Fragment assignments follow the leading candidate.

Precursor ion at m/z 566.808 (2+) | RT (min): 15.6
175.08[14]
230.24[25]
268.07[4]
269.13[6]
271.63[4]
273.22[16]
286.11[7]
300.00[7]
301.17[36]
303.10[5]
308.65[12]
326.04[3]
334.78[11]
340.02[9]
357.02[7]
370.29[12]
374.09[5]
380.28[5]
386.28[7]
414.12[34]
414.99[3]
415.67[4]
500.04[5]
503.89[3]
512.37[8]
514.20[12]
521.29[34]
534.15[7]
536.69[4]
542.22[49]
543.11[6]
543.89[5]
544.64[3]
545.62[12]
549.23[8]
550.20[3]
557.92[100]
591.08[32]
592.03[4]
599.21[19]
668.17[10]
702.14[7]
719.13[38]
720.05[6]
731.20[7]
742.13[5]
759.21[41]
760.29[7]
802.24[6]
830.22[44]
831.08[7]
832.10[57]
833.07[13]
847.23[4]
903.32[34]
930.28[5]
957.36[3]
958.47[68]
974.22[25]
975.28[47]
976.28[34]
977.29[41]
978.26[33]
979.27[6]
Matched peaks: y1 at 175.08, b1 at 301.17, y2 at 303.10, y3-NH3 at 357.02, y3 at 374.09, a2 at 386.28, b2 at 414.12, b2 M+1 at 414.99, a3 at 514.20, y4 at 534.15, b3 at 542.22, b3 M+1 at 543.11, parent-H2O^2+ at 557.92, y5 at 591.08, y5 M+1 at 592.03, b4 at 599.21, y6-NH3 at 702.14, y6 at 719.13, y6 M+1 at 720.05, b5-NH3 at 742.13, b5 at 759.21, b5 M+1 at 760.29, b6 at 830.22, b6 M+1 at 831.08, y7 at 832.10, y7 M+1 at 833.07, b7 at 958.47
Possible sequences:
#1 (tmt)-ALQGC(cam)AQR	confident
Protein's organism: Mus musculus
Order not shown by the fragments: none

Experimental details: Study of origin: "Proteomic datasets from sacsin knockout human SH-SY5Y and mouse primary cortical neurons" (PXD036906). Organism(s): Mus musculus. Protein cleavage by trypsin. Fragmentation | CID. MS2 resolution: low (0.5 m/z tolerance).